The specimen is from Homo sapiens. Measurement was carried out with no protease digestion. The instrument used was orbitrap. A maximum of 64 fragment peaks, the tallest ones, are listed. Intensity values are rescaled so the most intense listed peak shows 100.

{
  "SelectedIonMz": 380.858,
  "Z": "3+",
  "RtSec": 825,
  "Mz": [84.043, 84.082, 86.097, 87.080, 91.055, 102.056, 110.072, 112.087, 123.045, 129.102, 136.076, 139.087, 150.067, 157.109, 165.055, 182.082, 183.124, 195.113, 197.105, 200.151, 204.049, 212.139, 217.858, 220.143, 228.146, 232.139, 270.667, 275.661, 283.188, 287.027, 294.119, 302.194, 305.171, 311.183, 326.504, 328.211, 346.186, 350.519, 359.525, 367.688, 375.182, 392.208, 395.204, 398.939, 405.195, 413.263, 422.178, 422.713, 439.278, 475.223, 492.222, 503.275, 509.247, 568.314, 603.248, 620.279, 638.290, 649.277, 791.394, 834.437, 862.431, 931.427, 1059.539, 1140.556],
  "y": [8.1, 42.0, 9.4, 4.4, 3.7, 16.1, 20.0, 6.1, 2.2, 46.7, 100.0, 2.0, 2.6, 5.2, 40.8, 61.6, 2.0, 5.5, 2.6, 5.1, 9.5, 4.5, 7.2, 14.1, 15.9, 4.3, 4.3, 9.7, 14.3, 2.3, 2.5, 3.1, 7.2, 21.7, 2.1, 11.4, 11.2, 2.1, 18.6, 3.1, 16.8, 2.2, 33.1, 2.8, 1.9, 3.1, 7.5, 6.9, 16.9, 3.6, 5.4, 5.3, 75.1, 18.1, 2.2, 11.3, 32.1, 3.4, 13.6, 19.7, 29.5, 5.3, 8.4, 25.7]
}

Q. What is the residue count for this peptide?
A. The peptide is 9 residues long.

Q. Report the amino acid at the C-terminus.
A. The residue is tyrosine (Y).

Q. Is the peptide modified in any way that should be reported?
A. Yes, oxidation on M3.

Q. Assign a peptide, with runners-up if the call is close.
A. RAM(ox)KENGRY (99%)

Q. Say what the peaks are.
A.
ion	m/z
immonium E-18	84.04
immonium K-17	84.08
immonium E	102.06
immonium R-17	112.09
immonium Y	136.08
y1	182.08
a2	200.15
b2	228.15
b3-64	311.18
precursor-64(3+)	359.53
b3	375.18
y3	395.20
b4-64	439.28
y4-17	492.22
b4	503.28
y4	509.25
y5-18	620.28
y5	638.29
precursor	1140.56

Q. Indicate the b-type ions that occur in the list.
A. b2, b3 and b4.

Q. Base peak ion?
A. m/z 136.076 is assigned as immonium Y, that is, the immonium ion of tyrosine.

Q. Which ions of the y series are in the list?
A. y1, y3, y4 and y5.

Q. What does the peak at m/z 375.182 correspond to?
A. Identity of m/z 375.182: b3 - the first 3 residues (RAM), charge 1+.